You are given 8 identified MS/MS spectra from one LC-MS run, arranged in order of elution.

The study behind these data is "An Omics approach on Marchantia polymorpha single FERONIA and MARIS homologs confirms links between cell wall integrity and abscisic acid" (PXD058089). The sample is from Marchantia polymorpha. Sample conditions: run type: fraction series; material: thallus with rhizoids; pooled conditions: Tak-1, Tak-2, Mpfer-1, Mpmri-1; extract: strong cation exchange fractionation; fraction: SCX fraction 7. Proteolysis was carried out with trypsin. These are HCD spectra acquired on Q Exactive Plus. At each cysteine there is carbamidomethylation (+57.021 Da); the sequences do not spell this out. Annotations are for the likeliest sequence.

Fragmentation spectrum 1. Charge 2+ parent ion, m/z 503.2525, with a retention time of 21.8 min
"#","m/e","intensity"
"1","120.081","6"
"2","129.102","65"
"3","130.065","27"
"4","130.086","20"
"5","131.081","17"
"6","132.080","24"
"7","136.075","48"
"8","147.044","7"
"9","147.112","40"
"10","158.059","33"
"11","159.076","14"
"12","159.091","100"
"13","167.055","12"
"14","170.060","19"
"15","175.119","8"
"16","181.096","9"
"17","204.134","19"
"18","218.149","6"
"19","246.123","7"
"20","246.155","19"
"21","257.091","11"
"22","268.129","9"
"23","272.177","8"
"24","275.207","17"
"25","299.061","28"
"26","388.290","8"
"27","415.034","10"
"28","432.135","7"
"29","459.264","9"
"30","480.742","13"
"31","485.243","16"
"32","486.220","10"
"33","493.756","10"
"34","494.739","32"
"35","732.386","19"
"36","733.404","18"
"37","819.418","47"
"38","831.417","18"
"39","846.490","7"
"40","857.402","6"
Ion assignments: y1-H2O+ 129.10 | y1-NH3+ 130.09 | y1+ 147.11 | W immonium 159.09 | a2+ 246.12 | y2+ 275.21 | y3+ 388.29 | SNDD internal 432.14 | precursor-NH3++ 494.74 | y6+ 732.39 | y7+ 819.42
Sequence: WSNDDLKK (confidence 99%)
Molecular formula: C44H68N12O15
Mass error: -2.2 ppm

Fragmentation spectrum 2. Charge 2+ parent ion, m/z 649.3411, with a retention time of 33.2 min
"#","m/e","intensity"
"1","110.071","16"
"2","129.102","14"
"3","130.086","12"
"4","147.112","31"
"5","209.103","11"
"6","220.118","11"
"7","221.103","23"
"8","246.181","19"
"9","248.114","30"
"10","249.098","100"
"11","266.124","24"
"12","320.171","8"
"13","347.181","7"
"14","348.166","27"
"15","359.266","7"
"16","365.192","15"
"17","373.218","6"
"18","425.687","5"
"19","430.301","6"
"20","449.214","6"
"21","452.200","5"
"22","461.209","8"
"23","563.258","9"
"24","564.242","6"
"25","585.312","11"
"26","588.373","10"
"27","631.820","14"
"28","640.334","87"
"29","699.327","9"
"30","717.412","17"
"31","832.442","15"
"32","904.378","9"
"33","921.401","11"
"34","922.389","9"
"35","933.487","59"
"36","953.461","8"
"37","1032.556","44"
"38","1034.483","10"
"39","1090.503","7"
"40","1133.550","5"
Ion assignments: H immonium 110.07 | y1-H2O+ 129.10 | y1-NH3+ 130.09 | y1+ 147.11 | y2+ 246.18 | b2-H2O+ 248.11 | b2-NH3+ 249.10 | b2+ 266.12 | b3-H2O+ 347.18 | b3-NH3+ 348.17 | y3+ 359.27 | b3+ 365.19 | b8-H2O++ 425.69 | y4+ 430.30 | b4-NH3+ 449.21 | b9-H2O++ 461.21 | b5-H2O+ 563.26 | b5-NH3+ 564.24 | y11++ 585.31 | y6+ 588.37 | precursor-H2O++ 640.33 | y7+ 717.41 | y8+ 832.44 | b9-H2O+ 921.40 | b9-NH3+ 922.39 | y9+ 933.49 | y10+ 1032.56 | b10-H2O+ 1034.48 | b11-H2O+ 1133.55
Sequence: QHVTDEGTALVK (confidence 99%)
Molecular formula: C55H92N16O20
Mass error: +0.2 ppm

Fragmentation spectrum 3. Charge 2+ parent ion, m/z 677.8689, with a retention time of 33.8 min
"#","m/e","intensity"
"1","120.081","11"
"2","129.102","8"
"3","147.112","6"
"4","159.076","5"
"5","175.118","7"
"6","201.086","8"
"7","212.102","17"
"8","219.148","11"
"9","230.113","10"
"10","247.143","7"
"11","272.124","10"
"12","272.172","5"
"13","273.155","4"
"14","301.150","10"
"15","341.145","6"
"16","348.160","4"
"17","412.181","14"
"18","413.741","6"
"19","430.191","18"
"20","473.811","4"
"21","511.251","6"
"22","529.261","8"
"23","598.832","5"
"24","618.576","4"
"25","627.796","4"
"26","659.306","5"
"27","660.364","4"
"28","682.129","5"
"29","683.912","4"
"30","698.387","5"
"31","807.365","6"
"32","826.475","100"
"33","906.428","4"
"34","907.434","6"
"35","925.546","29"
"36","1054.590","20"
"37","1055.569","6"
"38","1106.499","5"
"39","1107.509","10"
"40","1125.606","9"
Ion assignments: y1-H2O+ 129.10 | y1+ 147.11 | b2+ 159.08 | AE internal 201.09 | b3-H2O+ 212.10 | b3+ 230.11 | AAE internal 272.12 | a4+ 273.16 | b4+ 301.15 | b5-H2O+ 412.18 | y7++ 413.74 | b5+ 430.19 | b6-H2O+ 511.25 | b6+ 529.26 | y11++ 598.83 | y7+ 826.48 | y8+ 925.55 | y9+ 1054.59
Sequence: ASAAEVPERPLSK (confidence 99%)
Molecular formula: C58H99N17O20
Mass error: -1.5 ppm

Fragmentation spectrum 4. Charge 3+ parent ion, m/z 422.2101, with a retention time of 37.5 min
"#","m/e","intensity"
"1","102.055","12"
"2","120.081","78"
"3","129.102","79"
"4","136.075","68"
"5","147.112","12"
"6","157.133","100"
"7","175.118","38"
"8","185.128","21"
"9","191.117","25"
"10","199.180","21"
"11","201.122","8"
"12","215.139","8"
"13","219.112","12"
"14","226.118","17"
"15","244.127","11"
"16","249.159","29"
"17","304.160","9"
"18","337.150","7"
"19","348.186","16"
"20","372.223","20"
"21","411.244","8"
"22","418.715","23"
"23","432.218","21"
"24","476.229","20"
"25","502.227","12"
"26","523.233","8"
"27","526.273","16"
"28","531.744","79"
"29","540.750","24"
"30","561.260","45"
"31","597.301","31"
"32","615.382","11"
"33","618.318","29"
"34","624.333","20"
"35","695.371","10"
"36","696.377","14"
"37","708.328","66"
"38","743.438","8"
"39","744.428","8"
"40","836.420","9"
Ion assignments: E immonium 102.06 | F immonium 120.08 | a2+ 157.13 | y1+ 175.12 | b2+ 185.13 | DK internal 244.13 | y2+ 304.16 | y6++ 418.72 | y3+ 432.22 | y7++ 476.23 | y8-H2O++ 531.74 | y8++ 540.75 | y4+ 561.26 | y5+ 708.33 | y6+ 836.42
Sequence: ALEDKFEQER (confidence 99%)
Molecular formula: C54H85N15O20
Mass error: -0.8 ppm

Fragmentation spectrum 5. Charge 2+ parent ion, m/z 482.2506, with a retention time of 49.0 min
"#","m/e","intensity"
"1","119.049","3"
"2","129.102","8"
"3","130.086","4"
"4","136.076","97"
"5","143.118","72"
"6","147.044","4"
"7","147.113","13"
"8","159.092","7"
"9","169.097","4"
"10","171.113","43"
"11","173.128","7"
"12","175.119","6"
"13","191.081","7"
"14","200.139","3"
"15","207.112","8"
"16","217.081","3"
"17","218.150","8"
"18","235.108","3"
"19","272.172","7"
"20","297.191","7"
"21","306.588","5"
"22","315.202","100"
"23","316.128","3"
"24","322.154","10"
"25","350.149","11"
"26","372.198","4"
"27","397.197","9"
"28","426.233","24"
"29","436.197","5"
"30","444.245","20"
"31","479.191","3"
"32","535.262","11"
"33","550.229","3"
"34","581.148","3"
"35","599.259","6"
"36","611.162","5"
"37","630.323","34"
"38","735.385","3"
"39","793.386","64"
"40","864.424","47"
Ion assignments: y1-H2O+ 129.10 | y1-NH3+ 130.09 | Y immonium 136.08 | a2+ 143.12 | y1+ 147.11 | W immonium 159.09 | PA internal 169.10 | b2+ 171.11 | y2-H2O+ 200.14 | AY-CO internal 207.11 | y2+ 218.15 | AY internal 235.11 | y3-H2O+ 297.19 | y3+ 315.20 | WE internal 316.13 | YW-CO internal 322.15 | YW internal 350.15 | y6++ 397.20 | y4-H2O+ 426.23 | y4+ 444.25 | YWE internal 479.19 | AYWE internal 550.23 | y5+ 630.32 | y6+ 793.39 | y7+ 864.42
Sequence: VAYWEPAK (confidence 99%)
Molecular formula: C47H66N10O12
Mass error: +0.5 ppm

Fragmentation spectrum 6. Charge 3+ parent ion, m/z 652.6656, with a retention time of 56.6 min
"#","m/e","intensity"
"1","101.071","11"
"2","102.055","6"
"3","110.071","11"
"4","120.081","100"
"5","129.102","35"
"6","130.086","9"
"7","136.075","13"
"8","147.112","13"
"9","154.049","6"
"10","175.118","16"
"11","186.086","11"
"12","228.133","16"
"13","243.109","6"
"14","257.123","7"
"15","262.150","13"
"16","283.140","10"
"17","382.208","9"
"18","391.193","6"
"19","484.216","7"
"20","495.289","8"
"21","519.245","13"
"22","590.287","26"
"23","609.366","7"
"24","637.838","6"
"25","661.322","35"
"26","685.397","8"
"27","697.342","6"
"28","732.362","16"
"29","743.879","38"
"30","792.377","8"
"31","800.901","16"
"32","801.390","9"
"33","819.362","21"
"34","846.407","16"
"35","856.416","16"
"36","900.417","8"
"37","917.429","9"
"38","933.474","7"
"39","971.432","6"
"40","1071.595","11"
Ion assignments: a2+ 101.07 | E immonium 102.06 | H immonium 110.07 | y1-H2O+ 129.10 | y1-NH3+ 130.09 | Y immonium 136.08 | y1+ 147.11 | b3+ 228.13 | y11++ 637.84 | y6+ 697.34 | y13++ 743.88 | y14-NH3++ 792.38 | y14++ 800.90 | y15-NH3++ 856.42 | y8+ 933.47
Sequence: AGVQNPDEVLHVGDSYKK (confidence 90%)
Molecular formula: C85H134N24O29
Mass error: +0.1 ppm

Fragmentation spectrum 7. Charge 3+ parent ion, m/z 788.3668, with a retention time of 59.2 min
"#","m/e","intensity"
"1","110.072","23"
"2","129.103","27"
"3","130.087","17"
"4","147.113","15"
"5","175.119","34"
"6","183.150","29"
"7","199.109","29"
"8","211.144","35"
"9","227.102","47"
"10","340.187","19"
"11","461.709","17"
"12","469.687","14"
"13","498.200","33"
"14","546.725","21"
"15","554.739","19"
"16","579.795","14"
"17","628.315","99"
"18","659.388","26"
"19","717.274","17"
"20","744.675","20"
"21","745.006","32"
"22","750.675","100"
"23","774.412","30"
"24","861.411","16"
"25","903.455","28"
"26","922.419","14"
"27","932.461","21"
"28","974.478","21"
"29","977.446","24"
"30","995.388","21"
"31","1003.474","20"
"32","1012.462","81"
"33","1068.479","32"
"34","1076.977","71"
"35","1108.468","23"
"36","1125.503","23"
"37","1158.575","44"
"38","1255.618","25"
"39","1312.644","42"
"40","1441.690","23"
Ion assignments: H immonium 110.07 | y1+ 175.12 | a2+ 183.15 | PE-CO internal 199.11 | b2+ 211.14 | PE internal 227.10 | b3+ 340.19 | b8++ 461.71 | b10++ 554.74 | y11++ 579.80 | y12++ 628.32 | y6+ 659.39 | y21+++ 750.68 | y7+ 774.41 | y8+ 903.46 | b8+ 922.42 | y9+ 974.48 | y19-H2O++ 1003.47 | y19++ 1012.46 | y20-NH3++ 1068.48 | y20++ 1076.98 | b10+ 1108.47 | y21++ 1125.50 | y11+ 1158.58 | y12+ 1255.62 | y13+ 1312.64 | y14+ 1441.69
Sequence: LPEAENMHEGPPSAEDNGTLVR (confidence 99%)
Molecular formula: C98H155N29O37S
Mass error: -3.1 ppm

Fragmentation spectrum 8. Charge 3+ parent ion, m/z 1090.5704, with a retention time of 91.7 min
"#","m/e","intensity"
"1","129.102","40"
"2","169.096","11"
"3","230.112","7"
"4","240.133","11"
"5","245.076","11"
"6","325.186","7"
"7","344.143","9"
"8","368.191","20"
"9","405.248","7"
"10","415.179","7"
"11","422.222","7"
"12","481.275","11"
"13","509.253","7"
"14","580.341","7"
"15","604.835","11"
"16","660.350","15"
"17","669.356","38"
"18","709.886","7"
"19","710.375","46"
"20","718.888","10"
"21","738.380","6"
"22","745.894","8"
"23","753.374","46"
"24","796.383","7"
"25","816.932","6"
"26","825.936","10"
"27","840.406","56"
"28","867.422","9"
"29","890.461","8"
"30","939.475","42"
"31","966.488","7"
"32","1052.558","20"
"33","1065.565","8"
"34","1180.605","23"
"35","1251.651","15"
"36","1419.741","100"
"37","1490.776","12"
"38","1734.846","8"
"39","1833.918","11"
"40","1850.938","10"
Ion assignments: y1-H2O+ 129.10 | AP internal 169.10 | b2+ 230.11 | APA internal 240.13 | DE internal 245.08 | b3-H2O+ 325.19 | DEV internal 344.14 | PAAQ internal 368.19 | PPPI internal 405.25 | VDEA internal 415.18 | y4+ 422.22 | PAAQI internal 481.28 | y5+ 509.25 | PAAQIV internal 580.34 | b11++ 604.84 | b12-H2O++ 660.35 | b12++ 669.36 | b13-H2O++ 709.89 | y14++ 710.38 | b13++ 718.89 | y15++ 745.89 | y7+ 753.37 | b15-H2O++ 816.93 | b15++ 825.94 | y8+ 840.41 | b16++ 890.46 | y9+ 939.48 | y10+ 1052.56 | y11+ 1180.61 | y12+ 1251.65 | y14+ 1419.74 | y15+ 1490.78 | y17+ 1734.85 | y18+ 1833.92 | b17+ 1850.94
Sequence: QTIKPPPIAFDEVVDEAPAAQIVSPFSTSSK (confidence 99%)
Molecular formula: C148H233N35O48
Mass error: +0.8 ppm